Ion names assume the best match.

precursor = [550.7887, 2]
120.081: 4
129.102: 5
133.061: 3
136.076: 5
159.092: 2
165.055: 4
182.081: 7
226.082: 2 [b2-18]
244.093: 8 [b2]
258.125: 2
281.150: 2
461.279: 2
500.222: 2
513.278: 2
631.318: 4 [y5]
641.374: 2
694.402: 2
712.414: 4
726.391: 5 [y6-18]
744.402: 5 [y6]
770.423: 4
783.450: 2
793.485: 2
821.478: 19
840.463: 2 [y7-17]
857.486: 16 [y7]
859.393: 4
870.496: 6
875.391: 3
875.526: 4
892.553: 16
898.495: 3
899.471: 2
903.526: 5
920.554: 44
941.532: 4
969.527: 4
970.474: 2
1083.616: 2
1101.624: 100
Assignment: DQLLRNNDL
Certainty: medium, 75%
Also possible: NEIDNILRN - very low, 10%; DQLRIGNDGI - very low, 5%
The evidence is split between these peptides.

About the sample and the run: Source species: Homo sapiens. Sample conditions: material: primary tumor tissue (colon); clinical group: colorectal adenocarcinoma; extract: HLA class I peptides (W6/32 immunoprecipitation). The peptides under study were measured in the absence of a protease digestion step. Instrument: Orbitrap Ascend.